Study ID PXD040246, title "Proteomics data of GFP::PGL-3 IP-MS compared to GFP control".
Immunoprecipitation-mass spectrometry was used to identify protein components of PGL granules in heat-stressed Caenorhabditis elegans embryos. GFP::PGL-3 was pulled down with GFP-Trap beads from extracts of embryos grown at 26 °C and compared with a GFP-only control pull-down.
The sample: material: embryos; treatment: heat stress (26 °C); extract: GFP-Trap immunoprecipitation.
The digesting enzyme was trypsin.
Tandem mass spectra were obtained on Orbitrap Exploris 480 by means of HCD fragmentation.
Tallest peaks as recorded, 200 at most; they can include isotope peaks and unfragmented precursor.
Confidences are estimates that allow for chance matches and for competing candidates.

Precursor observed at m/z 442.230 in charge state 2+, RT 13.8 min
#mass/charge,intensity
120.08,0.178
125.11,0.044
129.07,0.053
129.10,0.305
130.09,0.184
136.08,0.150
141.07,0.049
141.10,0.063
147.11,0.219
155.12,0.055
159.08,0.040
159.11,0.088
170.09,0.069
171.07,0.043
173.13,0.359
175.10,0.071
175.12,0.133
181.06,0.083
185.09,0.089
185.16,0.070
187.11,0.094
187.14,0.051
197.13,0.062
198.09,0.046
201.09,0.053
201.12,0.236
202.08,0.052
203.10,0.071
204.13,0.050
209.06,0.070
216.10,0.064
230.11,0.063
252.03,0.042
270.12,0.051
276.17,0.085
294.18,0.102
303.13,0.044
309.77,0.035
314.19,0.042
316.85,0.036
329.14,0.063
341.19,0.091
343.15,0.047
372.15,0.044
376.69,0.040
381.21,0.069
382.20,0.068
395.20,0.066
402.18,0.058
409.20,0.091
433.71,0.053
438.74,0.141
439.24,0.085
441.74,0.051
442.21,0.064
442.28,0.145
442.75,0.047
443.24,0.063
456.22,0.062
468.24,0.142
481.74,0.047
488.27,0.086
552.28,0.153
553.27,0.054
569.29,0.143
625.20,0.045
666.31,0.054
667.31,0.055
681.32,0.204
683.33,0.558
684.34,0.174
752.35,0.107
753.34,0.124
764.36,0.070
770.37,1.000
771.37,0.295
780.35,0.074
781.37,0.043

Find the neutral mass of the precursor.
Multiplying (m/z − 1.00728) by 2 gives a neutral mass of 882.445 Da.

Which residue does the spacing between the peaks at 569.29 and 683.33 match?
The match is asparagine (N): gap 114.04, residue mass 114.04.

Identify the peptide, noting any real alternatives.
LSNTSSFK
Conf.: 99%

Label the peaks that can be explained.
immonium F: 120.08
y1-H2O: 129.10
y1-NH3: 130.09
y1: 147.11
a2: 173.13
internal NT-H2O: 198.09
b2: 201.12
internal SN: 202.08
internal NT: 216.10
y2: 294.18
internal SNT: 303.13
y3: 381.21
prec-NH3(2+): 433.71
y4: 468.24
y5: 569.29
y6-NH3: 666.31
y6: 683.33
y6 M+1: 684.34
y7-H2O: 752.35
y7-NH3: 753.34
y7: 770.37
y7 M+1: 771.37

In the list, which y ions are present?
y1, y2, y3, y4, y5, y6 and y7.